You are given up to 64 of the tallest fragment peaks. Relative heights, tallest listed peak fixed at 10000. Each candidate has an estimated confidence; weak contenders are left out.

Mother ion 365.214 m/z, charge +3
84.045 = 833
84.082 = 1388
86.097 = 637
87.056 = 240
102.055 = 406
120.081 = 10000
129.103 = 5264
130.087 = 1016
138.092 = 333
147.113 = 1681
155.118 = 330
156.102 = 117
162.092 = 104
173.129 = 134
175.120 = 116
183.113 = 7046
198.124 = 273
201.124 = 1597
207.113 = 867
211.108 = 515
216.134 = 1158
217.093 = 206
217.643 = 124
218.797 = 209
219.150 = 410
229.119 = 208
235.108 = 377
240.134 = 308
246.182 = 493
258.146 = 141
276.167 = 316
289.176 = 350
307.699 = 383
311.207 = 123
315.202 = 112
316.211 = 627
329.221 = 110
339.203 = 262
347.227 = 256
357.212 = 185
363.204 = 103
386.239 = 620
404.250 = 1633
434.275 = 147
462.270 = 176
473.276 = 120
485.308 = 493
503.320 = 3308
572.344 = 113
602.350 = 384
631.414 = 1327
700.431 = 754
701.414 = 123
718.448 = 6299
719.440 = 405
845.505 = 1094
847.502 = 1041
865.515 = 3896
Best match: EVFSKVGTVK
Posterior probability: 99%
Molecular formula: C50H84N12O15 | Calculated monoisotopic mass: 1092.6179 Da | Cleavages seen: 8 of 9 | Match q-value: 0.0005 | Taxon: Homo sapiens
Ion assignments: 84.05 = E-H2O immonium, 84.08 = K-NH3 immonium, 102.06 = a1, 120.08 = F immonium, 129.10 = y1-H2O, 130.09 = y1-NH3, 147.11 = y1, 198.12 = internal-SK-H2O, 201.12 = a2, 207.11 = internal-FS-CO, 211.11 = b2-H2O, 216.13 = internal-SK, 229.12 = b2, 235.11 = internal-FS, 240.13 = internal-VGT-H2O, 246.18 = y2, 258.15 = internal-VGT, 289.18 = y8+++, 307.70 = y6-NH3++, 315.20 = internal-SKV, 316.21 = y6++, 329.22 = y3-H2O, 347.23 = y3, 357.21 = internal-VGTV, 363.20 = internal-FSK, 386.24 = y4-H2O, 404.25 = y4, 462.27 = internal-VFSK, 485.31 = y5-H2O, 503.32 = y5, 631.41 = y6, 700.43 = y7-H2O, 701.41 = y7-NH3, 718.45 = y7, 847.50 = y8-H2O, 865.52 = y8

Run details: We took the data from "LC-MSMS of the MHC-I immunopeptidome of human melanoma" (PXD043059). The analysed material came from Homo sapiens. Keep in mind that nobody digested this sample with a protease before measuring it. Spectrometer: orbitrap.